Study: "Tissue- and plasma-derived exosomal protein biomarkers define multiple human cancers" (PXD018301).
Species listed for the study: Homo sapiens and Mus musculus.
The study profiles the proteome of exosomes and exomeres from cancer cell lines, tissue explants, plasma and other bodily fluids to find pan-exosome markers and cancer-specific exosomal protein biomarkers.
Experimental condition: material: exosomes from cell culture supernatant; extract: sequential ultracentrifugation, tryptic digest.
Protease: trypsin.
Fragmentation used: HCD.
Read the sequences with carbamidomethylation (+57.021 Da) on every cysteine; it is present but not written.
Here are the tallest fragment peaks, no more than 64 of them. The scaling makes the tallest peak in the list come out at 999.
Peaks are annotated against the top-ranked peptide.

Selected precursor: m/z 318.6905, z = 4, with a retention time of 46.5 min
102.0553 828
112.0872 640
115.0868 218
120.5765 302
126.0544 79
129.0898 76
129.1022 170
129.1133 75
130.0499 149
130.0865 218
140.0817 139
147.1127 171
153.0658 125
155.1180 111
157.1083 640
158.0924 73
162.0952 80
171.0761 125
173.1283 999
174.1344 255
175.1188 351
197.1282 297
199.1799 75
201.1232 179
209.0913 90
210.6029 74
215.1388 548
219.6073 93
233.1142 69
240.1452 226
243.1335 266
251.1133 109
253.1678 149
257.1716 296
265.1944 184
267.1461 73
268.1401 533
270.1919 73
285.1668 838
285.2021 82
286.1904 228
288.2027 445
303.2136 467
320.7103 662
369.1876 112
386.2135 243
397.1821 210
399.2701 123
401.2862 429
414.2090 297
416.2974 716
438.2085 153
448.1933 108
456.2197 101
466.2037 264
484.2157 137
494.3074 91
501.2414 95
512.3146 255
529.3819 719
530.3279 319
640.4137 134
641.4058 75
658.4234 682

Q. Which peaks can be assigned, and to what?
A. 147.11 y1+ +K; 303.21 y2+ +R; 416.30 y3+ +I; 529.38 y4+ +L; 265.19 y4++; 658.42 y5+ +E; 285.17 b2+ +RQ; 414.21 b3+ +E; 501.24 b4+ +S; 129.10 y1-H2O+; 130.09 y1-NH3+; 285.20 y2-H2O+; 286.19 y2-NH3+; 399.27 y3-NH3+; 640.41 y5-H2O+; 320.71 y5-H2O++; 268.14 b2-NH3+; 397.18 b3-NH3+; 484.22 b4-NH3+; 129.11 a1+; 257.17 a2+; 386.21 a3+; 173.13 int. SL-CO; 201.12 int. SL; 215.14 int. LE-CO; 243.13 int. LE; 270.19 int. IR; 102.06 imm E; 112.09 imm R-NH3

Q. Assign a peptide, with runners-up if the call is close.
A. RQESLELIRK (0.99)

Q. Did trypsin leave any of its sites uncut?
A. Missed cleavage count: 2; located after R1 and R9.

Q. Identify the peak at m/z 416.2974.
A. mz=416.2974; ion=y3+; description=the last 3 residues (IRK), charge 1+

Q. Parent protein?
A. Complement C3 (C3, Q2UVX4, Bos taurus), residues 1041 to 1050.

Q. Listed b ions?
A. b2, b3 and b4.